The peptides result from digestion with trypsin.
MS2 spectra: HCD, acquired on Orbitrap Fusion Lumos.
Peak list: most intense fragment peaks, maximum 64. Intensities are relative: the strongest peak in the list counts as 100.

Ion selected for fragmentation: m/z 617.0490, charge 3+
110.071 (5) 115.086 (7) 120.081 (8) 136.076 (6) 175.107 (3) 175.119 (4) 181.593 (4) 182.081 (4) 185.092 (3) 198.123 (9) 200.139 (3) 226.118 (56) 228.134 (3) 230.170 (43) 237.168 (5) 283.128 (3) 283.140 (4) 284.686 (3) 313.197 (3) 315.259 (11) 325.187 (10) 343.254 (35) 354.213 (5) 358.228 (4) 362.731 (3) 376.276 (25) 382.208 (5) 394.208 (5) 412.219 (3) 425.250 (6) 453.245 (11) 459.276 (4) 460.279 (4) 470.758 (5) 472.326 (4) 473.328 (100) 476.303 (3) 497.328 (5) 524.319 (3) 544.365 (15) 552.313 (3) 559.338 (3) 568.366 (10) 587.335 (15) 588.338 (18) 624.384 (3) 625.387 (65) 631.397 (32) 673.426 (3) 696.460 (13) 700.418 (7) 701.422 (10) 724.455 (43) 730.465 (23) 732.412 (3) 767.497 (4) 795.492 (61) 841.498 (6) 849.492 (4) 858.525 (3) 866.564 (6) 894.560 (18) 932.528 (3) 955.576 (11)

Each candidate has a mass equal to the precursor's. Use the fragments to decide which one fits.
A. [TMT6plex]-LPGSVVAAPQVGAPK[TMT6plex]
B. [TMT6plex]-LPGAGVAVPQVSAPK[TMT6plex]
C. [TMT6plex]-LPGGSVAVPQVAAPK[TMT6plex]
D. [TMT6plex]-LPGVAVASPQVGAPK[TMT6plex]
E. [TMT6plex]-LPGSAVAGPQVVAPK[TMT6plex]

[TMT6plex]-LPGAGVAVPQVSAPK[TMT6plex], option B.

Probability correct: 99%
Ion assignments: 198.123 [internal PQ-CO]; 200.139 [internal QV-CO]; 226.118 [internal PQ]; 228.134 [internal QV]; 230.170 [intact tag]; 237.168 [y(2)++]; 283.140 [internal PGAG]; 315.259 [a(1)]; 325.187 [internal VPQ]; 343.254 [b(1)]; 376.276 [y(1)]; 382.208 [internal PGAGV]; 412.219 [internal PQVS]; 453.245 [internal PGAGVA]; 473.328 [y(2)]; 497.328 [b(3)]; 544.365 [y(3)]; 568.366 [b(4)]; 625.387 [b(5)]; 631.397 [y(4)]; 696.460 [a(6)]; 724.455 [b(6)]; 730.465 [y(5)]; 767.497 [a(7)]; 795.492 [b(7)]; 841.498 [y(6)-NH3]; 858.525 [y(6)]; 866.564 [a(8)]; 894.560 [b(8)]; 955.576 [y(7)]